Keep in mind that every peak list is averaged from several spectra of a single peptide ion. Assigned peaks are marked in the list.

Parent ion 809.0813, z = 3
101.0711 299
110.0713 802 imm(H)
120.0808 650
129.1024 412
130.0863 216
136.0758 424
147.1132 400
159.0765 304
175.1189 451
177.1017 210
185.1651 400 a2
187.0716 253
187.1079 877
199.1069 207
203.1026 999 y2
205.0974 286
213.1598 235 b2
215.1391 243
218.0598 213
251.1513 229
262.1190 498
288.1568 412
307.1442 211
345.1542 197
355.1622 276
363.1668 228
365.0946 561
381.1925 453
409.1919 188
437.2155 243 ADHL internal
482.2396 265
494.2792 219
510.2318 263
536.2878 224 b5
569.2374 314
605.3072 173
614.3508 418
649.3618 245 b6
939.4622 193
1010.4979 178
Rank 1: LVADHLIAANLAGHDSHGIGM[Oxidation]IPS (0.60)

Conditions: Organism of origin: Escherichia coli. Fragmentation | HCD.